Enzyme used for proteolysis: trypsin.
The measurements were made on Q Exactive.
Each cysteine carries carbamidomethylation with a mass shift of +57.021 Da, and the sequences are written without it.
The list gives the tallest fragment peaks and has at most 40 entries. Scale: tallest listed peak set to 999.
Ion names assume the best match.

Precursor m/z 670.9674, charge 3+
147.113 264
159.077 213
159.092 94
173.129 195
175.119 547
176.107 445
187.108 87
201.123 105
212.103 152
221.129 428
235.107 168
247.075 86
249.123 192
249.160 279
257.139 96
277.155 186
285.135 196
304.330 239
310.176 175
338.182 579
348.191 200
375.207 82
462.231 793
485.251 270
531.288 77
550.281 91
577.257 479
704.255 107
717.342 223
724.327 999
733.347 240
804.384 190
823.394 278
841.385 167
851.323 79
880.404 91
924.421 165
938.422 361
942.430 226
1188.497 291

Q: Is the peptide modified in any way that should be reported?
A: No reportable modification.

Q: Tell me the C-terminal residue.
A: The residue is arginine (R).

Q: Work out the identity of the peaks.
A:
724.327 y6+
462.231 y4+
338.182 b3+
175.119 y1+
577.257 y5+
938.422 y8+
1188.497 b11+
823.394 y7+
485.251 b4+
942.430 b9+
159.077 int. AS
285.135 int. HF
173.129 a2+
841.385 b8+
924.421 b9-H2O+
201.123 b2+
257.139 int. HF-CO
247.075 int. MD

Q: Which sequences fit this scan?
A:
1. TVHFPSGDTMDVFDASER (prob. 99%)

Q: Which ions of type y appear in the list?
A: y1, y4, y5, y6, y7 and y8.

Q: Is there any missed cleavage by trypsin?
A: Zero missed sites.

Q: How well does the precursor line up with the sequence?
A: The calculated value is m/z 670.9669, and the resulting error is +0.7 ppm.